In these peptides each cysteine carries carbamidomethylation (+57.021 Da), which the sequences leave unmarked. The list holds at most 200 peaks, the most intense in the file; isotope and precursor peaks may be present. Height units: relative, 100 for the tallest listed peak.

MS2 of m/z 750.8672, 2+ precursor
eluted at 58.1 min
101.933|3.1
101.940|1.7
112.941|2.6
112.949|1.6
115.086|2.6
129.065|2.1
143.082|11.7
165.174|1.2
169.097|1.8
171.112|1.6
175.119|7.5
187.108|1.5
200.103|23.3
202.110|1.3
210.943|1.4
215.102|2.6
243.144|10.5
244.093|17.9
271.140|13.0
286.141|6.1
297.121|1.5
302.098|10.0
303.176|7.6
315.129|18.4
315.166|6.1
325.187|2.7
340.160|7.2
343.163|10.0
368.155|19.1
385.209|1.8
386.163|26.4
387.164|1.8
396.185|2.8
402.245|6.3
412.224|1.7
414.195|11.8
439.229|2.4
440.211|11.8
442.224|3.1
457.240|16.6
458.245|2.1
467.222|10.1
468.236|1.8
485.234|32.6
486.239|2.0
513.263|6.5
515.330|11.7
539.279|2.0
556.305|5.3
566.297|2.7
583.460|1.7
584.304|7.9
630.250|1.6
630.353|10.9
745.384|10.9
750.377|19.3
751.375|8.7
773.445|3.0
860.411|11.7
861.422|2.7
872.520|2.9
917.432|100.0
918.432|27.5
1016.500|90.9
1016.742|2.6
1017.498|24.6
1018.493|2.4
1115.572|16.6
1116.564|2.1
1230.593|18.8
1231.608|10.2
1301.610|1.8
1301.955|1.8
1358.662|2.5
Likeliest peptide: AAGADVVGDDDLVQR
Estimated confidence: confident
Modifications: none | Matched intensity: 81% | From protein: Large ribosomal subunit protein uL1 (rplA, A0A3S6QSG1) | Position in protein: 89-103 | Species: Liquorilactobacillus hordei | Observed mass: 1499.720 Da | Order not shown by the fragments: none
Annotated peaks:
917.432 → y8
1016.500 → y9
485.234 → b6
918.432 → y8 13C
386.163 → b5
1017.498 → y9 13C
200.103 → b3
368.155 → b5-18
1230.593 → y11
315.129 → internal AGAD
244.093 → internal GAD
457.240 → a6
1115.572 → y10
271.140 → b4
860.411 → y7
515.330 → y4
143.082 → b2
630.353 → y5
745.384 → y6
243.144 → a4
467.222 → b6-18
343.163 → internal GADV
584.304 → b7
303.176 → y2
175.119 → y1
402.245 → y3
286.141 → internal ADV
556.305 → a7
566.297 → b7-18
861.422 → y7 13C
215.102 → internal DV
115.086 → a2
1358.662 → y13
1018.493 → y9 13C2
129.065 → internal AG
458.245 → a6 13C
486.239 → b6 13C
387.164 → b5 13C
385.209 → internal ADVV
187.108 → internal DV-28

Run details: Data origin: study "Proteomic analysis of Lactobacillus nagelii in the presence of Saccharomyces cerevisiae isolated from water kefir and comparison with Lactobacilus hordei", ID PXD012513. The sample: organism: Liquorilactobacillus hordei; strain: TMW 1.1822; material: whole culture cells; treatment: none (single culture); time: 10 hour; medium: water kefir medium. Digestion protease: trypsin. Instrument and fragmentation method: Q Exactive HF, HCD.